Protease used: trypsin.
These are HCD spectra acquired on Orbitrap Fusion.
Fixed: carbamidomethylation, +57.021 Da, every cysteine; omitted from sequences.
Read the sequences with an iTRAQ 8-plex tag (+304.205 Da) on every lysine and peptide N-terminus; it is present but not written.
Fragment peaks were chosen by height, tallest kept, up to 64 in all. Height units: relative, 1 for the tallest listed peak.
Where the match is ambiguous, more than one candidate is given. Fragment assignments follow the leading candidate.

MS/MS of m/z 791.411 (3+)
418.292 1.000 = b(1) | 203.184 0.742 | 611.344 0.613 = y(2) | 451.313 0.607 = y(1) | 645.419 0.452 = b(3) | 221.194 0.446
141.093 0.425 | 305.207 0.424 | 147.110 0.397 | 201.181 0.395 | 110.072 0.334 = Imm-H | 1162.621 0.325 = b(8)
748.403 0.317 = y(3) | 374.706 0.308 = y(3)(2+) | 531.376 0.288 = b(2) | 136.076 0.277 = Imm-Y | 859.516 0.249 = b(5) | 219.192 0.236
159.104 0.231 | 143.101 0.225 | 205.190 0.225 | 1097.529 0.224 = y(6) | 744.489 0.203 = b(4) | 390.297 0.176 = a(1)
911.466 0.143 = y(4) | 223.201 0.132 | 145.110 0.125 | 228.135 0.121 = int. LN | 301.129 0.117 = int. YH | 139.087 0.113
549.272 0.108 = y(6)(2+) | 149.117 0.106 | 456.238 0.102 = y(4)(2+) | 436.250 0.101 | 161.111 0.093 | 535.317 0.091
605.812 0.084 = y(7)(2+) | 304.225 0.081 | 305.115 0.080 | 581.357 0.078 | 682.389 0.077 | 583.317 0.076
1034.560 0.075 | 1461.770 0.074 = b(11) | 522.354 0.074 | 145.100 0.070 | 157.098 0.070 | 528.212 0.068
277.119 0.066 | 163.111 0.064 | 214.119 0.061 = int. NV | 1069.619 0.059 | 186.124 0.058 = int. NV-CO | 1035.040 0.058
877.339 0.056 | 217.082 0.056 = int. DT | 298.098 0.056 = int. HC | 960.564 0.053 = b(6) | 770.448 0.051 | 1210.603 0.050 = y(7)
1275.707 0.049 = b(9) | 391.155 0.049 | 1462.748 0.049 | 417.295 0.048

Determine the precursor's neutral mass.
Subtract 1.00728 from the m/z and multiply the result by 3: 2371.211 Da.

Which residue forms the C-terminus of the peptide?
K (lysine).

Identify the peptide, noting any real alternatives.
- ILNVDTSDIGEYHCK | 0.99

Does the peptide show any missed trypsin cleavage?
Zero.

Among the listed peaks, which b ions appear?
b1, b2, b3, b4, b5, b6, b8, b9 and b11.

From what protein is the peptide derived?
Titin (A0A480SN35), residues 1043 to 1057 (not unique: other genes encoding it, 1).

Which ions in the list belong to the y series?
y1, y2, y3, y4, y6 and y7.